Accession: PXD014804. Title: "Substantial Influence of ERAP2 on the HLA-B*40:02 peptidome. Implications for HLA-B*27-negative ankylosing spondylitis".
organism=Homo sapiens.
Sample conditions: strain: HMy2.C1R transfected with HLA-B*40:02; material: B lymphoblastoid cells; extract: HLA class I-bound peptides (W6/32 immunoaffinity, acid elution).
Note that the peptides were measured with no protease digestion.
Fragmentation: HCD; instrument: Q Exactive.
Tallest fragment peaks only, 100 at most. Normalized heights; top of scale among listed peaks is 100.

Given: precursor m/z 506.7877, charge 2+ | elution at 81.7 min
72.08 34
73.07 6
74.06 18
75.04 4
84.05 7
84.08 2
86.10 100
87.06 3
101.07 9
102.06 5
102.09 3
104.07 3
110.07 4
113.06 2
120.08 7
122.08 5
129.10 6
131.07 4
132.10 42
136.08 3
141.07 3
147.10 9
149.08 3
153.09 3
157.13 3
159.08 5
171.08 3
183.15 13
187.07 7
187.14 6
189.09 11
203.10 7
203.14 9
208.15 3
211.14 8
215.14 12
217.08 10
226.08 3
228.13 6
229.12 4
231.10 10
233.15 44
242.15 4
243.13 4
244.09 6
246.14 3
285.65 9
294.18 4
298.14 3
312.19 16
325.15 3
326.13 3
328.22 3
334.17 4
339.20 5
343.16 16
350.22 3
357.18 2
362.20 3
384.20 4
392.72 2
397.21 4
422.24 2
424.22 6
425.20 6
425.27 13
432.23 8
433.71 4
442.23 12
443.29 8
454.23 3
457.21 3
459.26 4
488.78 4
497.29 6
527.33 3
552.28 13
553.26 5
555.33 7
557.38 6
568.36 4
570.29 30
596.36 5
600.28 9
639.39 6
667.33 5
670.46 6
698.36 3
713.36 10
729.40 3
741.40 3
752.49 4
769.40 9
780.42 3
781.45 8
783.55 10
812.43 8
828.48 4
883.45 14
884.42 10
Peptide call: QDVVQPLTL [confident, 99%]
Mods: none
Formula: C45H77N11O15
Calculated monoisotopic mass: 1011.5601 Da
Mass error: +0.8 ppm
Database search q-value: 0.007
Species: Homo sapiens
Order not shown by the fragments: Q1-D2, V4-Q5, P6-L7
What each peak is: immonium V at 72.08 | immonium T at 74.06 | immonium Q-NH3 at 84.05 | immonium L/I at 86.10 | a1 at 101.07 | y1 at 132.10 | internal PL-CO at 183.15 | internal PL at 211.14 | y2-H2O at 215.14 | b2-H2O at 226.08 | internal VQ at 228.13 | y2 at 233.15 | b2 at 244.09 | internal PLT-H2O at 294.18 | internal PLT at 312.19 | b3-H2O at 325.15 | b3-NH3 at 326.13 | y3-H2O at 328.22 | internal QPL at 339.20 | b3 at 343.16 | b4-H2O at 424.22 | b4-NH3 at 425.20 | y4-H2O at 425.27 | y4 at 443.29 | b5-H2O at 552.28 | b5-NH3 at 553.26 | b5 at 570.29 | b7 at 780.42